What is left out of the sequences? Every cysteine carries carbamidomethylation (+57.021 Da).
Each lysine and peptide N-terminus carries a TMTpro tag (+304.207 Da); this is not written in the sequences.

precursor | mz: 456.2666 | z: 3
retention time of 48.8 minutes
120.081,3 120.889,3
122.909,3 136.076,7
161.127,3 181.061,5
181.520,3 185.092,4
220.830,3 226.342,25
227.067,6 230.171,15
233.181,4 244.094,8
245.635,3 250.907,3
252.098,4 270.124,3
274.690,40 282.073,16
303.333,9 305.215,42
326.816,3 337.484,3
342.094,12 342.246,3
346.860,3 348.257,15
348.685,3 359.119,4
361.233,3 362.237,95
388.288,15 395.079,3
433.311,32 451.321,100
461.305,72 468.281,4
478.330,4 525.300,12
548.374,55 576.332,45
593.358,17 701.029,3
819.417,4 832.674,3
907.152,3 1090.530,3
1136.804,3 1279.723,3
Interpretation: GVDQDPK
P(correct): 0.90
Other contenders: none
Modified residues: only the fixed ones; Elemental formula: C47[13C]14H101N11[15N]4O19; Theoretical neutral mass: 1365.7749 Da; Matched intensity: 67%; Bonds covered: 5 of 6; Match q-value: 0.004; Taxon: Rattus norvegicus; Order taken from the database: Q4-D5
Ion assignments: 451.321 (y1) | 362.237 (b1) | 461.305 (b2) | 548.374 (y2) | 576.332 (b3) | 305.215 (cleaved tag) | 274.690 (y2^2) | 433.311 (a2) | 244.094 (DQ internal) | 819.417 (b5) | 359.119 (DQD internal)

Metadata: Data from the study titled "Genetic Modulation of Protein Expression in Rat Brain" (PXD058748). Biological source: Rattus norvegicus. Sample details: material: whole brain. Proteolytic enzyme: trypsin. Instrument used: Orbitrap Fusion. Fragmentation used: HCD.